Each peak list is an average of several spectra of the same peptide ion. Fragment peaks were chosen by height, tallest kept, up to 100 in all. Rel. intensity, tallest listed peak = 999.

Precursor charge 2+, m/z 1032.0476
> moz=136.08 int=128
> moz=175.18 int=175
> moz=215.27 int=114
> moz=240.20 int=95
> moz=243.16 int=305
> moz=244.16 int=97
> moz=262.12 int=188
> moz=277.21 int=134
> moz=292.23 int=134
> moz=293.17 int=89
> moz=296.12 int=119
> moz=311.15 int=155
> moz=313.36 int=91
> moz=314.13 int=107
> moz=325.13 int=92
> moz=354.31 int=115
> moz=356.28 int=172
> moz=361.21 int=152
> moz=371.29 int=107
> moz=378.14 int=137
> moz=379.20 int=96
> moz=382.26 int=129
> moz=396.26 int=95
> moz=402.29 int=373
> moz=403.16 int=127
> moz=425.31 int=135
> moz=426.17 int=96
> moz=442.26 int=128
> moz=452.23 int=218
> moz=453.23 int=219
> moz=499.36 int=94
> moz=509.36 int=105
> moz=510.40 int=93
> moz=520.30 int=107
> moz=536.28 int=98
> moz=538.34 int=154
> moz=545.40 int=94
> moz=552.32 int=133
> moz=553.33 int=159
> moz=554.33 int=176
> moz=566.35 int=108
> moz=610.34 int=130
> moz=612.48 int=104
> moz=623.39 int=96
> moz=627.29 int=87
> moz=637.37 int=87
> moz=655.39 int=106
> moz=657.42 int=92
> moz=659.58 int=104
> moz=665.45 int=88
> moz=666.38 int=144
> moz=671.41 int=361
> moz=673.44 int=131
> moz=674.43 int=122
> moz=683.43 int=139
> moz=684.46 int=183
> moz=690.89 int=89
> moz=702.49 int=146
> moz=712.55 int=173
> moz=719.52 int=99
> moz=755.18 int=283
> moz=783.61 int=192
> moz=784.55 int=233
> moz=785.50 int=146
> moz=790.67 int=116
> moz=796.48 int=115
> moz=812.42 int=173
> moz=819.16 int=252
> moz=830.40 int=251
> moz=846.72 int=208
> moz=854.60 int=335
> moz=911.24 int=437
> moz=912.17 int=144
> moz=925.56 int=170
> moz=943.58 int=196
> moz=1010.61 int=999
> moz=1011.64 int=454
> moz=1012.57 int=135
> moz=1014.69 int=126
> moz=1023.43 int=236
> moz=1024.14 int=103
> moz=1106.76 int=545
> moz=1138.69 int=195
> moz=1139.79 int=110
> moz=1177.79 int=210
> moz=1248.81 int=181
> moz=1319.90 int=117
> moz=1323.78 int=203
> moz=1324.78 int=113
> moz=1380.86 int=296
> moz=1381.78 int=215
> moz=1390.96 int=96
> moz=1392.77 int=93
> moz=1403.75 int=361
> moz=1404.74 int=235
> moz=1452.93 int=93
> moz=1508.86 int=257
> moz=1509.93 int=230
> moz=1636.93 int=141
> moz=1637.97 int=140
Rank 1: LELAGAGAGGQKPELGPDVQR
Probability correct: 99%
PTMs: none | Elemental formula: C88H147N27O30 | Calculated mass: 2062.0807 Da | Bond coverage: 14 of 20
Ions assigned: 175.18 y1, 215.27 a2, 243.16 b2, 356.28 b3, 402.29 y3, 403.16 y3 isotope, 499.36 y4-H2O, 612.48 b7, 655.39 a8, 665.45 b8-H2O, 671.41 y6, 683.43 b8, 690.89 y13++, 712.55 a9, 755.18 y15++, 784.55 y7, 785.50 y7 isotope, 790.67 y16++, 819.16 y17++, 854.60 y18++, 911.24 y19++, 925.56 b11, 1010.61 y9, 1011.64 y9 isotope, 1138.69 y10, 1139.79 y10 isotope, 1323.78 y12, 1324.78 y12 isotope, 1380.86 y13, 1381.78 y13 isotope, 1392.77 b15, 1508.86 y15, 1509.93 y15 isotope, 1636.93 y17, 1637.97 y17 isotope

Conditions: The sample was taken from Zea mays. The data were collected using HCD fragmentation. Low-resolution MS/MS; allow 0.5 m/z on fragment masses.